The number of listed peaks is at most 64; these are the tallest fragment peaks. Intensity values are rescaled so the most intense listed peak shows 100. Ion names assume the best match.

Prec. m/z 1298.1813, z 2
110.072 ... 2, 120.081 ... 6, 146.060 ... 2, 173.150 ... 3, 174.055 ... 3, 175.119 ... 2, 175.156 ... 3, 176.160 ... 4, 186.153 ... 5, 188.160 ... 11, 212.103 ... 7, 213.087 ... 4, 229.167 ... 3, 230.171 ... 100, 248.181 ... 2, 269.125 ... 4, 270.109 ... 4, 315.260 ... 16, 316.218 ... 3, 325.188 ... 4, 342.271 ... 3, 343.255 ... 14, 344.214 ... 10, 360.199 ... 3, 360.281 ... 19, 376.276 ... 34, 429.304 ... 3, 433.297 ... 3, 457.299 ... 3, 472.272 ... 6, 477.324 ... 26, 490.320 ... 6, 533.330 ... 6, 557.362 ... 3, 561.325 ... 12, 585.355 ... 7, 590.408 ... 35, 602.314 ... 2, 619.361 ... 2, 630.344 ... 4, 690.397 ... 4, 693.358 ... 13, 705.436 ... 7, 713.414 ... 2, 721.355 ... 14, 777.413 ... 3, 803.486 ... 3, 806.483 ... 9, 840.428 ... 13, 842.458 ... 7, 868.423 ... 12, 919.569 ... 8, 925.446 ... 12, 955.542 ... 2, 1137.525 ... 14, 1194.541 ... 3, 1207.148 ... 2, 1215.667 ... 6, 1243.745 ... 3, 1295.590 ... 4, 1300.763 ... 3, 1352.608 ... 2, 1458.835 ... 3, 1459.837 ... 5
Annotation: 376.276 [y(1)], 477.324 [y(2)], 590.408 [y(3)], 705.436 [y(4)], 806.483 [y(5)], 919.569 [y(6)], 1243.745 [y(9)], 1300.763 [y(10)], 1458.835 [y(12)], 343.255 [b(1)], 561.325 [b(2)], 721.355 [b(3)], 868.423 [b(4)], 925.446 [b(5)], 1137.525 [b(7)], 1194.541 [b(8)], 1295.590 [b(9)], 1352.608 [b(10)], 315.260 [a(1)], 533.330 [a(2)], 693.358 [a(3)], 840.428 [a(4)], 212.103 [int(PN)], 213.087 [int(PD)], 269.125 [int(GPN)], 270.109 [int(GPD)], 325.188 [int(PNI)], 120.081 [Imm-F], 230.171 [cleaved tag], 1459.837 [y(12) M+1]
Possible peptides:
- (tmt)-IW(diox)C(cam)FGPDGTGPNILTDITK(tmt)	high
Modifications: a TMT 6/10/11-plex tag on the N-terminus, dioxidation on W2, carbamidomethylation on C3 and a TMT 6/10/11-plex tag on K19
Molecular formula: C111[13C]8H185N25[15N]2O35S
Monoisotopic mass: 2594.3456 Da
Error: +0.9 ppm
Intensity explained: 73%
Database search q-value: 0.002
Protein match: Elongation factor 2 (Eef2, P58252)
Neutral mass: 2594.348 Da

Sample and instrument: Organism(s): Mus musculus. Recorded for this sample: strain: C57BL/6 background; material: tibialis anterior muscle; health: mixed: healthy and Duchenne muscular dystrophy models; multiplexed genotypes: wild type, mdx, mdx52 (3 mice each); fraction: IEF fraction 25. Protein cleavage by trypsin. The peptide ions were fragmented by HCD; the mass spectrometer was Q Exactive.